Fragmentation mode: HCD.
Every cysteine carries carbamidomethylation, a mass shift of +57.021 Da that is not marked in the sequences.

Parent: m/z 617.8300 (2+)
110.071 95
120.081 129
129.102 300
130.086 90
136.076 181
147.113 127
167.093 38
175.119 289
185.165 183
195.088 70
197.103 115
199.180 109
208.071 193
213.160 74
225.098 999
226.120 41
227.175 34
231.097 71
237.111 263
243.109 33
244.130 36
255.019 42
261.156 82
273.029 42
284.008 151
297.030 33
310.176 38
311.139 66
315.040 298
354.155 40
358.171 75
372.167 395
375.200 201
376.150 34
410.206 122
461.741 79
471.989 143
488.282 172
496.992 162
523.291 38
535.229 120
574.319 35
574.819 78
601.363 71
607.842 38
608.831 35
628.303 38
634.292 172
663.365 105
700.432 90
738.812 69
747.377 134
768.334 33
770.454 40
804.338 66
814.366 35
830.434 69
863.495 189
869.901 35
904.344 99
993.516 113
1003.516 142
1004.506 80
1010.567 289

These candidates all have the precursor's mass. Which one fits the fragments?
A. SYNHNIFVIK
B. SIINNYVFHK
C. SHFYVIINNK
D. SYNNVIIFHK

(C)
The matched b and y ions number 2 for A, 2 for B, 14 for C and 2 for D.

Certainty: 0.99
Ion assignments:
m/z 110.071: Imm-H
m/z 120.081: Imm-F
m/z 129.102: y1-H2O
m/z 130.086: y1-NH3
m/z 136.076: Imm-Y
m/z 147.113: y1
m/z 185.165: internal VI-CO
m/z 197.103: a2
m/z 199.180: internal II-CO
m/z 213.160: internal VI
m/z 225.098: b2
m/z 227.175: internal II
m/z 244.130: y2-NH3
m/z 261.156: y2
m/z 311.139: internal FY
m/z 354.155: b3-H2O
m/z 358.171: y3-NH3
m/z 372.167: b3
m/z 375.200: y3
m/z 410.206: internal FYV
m/z 488.282: y4
m/z 523.291: internal FYVI
m/z 535.229: b4
m/z 574.319: y9++
m/z 601.363: y5
m/z 608.831: parent-H2O++
m/z 634.292: b5
m/z 700.432: y6
m/z 747.377: b6
m/z 863.495: y7
m/z 1010.567: y8